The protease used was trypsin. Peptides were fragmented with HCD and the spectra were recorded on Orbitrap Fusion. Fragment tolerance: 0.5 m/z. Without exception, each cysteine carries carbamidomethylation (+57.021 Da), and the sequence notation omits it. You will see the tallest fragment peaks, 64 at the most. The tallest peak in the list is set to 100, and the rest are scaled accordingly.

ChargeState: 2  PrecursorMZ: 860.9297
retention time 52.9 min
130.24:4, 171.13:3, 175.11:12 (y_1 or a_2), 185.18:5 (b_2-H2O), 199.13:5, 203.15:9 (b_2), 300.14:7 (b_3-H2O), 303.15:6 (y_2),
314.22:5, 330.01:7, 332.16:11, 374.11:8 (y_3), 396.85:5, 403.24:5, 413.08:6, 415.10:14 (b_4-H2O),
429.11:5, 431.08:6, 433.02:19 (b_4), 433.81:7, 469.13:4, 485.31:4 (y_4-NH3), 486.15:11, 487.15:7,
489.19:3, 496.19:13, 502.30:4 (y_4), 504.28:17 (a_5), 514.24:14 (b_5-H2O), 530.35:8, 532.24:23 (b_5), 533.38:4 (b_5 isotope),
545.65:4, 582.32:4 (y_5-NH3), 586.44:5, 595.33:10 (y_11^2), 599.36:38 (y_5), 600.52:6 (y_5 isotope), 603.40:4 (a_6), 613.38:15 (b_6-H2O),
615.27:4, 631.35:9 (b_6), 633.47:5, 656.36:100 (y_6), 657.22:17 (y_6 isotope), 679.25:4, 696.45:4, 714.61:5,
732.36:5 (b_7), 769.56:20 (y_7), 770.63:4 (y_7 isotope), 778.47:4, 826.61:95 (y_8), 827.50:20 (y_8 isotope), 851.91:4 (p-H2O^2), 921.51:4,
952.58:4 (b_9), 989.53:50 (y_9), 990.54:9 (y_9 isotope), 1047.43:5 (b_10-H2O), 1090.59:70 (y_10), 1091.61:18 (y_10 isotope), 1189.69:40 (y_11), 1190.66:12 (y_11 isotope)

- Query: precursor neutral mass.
  It comes to 1719.845 Da, via (m/z − 1.00728) × 2.

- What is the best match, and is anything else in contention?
  TTDDVVTYGLGPQAQR [99%]

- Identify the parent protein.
  Dehydrogenase (BK022_18175, A0A1S1P2Q2), residues 39 to 54 (shared; other genes: 1).

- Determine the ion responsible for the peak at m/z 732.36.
  The identity of the m/z 732.36 peak is b_7: the first 7 residues (TTDDVVT), charge 1+.